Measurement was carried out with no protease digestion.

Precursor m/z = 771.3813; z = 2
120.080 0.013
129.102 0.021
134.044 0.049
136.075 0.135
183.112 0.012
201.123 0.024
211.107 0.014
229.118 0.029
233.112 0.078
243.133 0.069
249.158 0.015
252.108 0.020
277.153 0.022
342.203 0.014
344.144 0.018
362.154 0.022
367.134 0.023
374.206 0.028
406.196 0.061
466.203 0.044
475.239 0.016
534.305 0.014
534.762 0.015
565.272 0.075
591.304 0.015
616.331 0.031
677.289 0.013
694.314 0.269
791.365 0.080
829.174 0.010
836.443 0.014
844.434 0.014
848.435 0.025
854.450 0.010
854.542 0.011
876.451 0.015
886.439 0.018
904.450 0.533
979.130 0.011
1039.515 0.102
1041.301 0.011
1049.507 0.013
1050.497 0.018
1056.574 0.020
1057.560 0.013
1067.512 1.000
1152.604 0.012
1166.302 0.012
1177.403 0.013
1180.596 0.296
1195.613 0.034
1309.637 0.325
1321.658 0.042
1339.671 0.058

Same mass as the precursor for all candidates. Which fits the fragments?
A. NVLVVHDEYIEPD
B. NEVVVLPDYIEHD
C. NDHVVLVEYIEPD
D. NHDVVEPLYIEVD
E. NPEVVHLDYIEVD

NHDVVEPLYIEVD, option D. Matched b and y ion counts: 1 for A, 1 for B, 4 for C, 15 for D and 8 for E.

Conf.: 0.99
Peak annotations: 134.044 is y1, 233.112 is y2, 362.154 is y3, 475.239 is y4, 848.435 is y7, 252.108 is b2, 367.134 is b3, 466.203 is b4, 565.272 is b5, 694.314 is b6, 791.365 is b7, 904.450 is b8, 1067.512 is b9, 1180.596 is b10, 1309.637 is b11, 344.144 is y3-H2O, 677.289 is b6-NH3, 886.439 is b8-H2O, 1049.507 is b9-H2O, 876.451 is a8, 1039.515 is a9, 1152.604 is a10, 201.123 is int. VE-CO, 211.107 is int. VE-H2O, 229.118 is int. VE, 243.133 is int. IE, 249.158 is int. LY-CO, 277.153 is int. LY, 342.203 is int. IEV, 374.206 is int. PLY, 406.196 is int. YIE, 616.331 is int. PLYIE, 136.075 is imm. Y